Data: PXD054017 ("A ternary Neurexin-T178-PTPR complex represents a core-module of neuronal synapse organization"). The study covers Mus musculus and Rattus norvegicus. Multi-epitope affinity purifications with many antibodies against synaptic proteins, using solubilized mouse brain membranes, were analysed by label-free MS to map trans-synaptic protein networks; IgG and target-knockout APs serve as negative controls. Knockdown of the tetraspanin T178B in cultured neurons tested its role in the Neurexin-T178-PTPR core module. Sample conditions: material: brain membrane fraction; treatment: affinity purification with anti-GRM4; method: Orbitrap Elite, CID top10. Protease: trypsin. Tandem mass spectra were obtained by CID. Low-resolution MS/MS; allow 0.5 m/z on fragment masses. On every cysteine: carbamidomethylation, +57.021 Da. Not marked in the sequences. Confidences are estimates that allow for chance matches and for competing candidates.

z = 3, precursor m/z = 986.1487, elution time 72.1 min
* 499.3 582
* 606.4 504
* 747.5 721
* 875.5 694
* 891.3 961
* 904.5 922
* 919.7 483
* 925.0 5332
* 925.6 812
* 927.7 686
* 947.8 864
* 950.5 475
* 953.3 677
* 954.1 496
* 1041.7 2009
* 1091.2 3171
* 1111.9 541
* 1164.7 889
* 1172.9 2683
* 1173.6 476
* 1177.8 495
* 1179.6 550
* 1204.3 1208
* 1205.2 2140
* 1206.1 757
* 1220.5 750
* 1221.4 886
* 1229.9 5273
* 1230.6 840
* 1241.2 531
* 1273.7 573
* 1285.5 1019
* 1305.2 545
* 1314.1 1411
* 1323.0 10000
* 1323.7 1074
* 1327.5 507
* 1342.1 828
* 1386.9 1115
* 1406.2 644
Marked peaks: 606.4: y5, 1164.7: y11, 1327.5: y12 +Y, 891.3: y17++, 947.8: y18++ +L, 1041.7: y20++ +ST, 1091.2: y21++ +V, 1172.9: y22++ +Y, 1229.9: y23++ +N, 1323.0: y24++ +W, 1386.9: y25++ +K, 925.0: y25+++, 499.3: b4, 875.5: b7 +NYV, 925.6: b17++, 1111.9: b21++, 1285.5: b24++ +EAF, 1342.1: b25++ +I, 1230.6: b11-NH3, 1314.1: y24-H2O++ or y24-NH3++
Best match: ALKWNYVSTLASEGSYGESGVEAFIQK with a sodium ion in place of a proton (+21.982 Da); the site is not settled, probability 90%
Precursor neutral mass: 2955.424 Da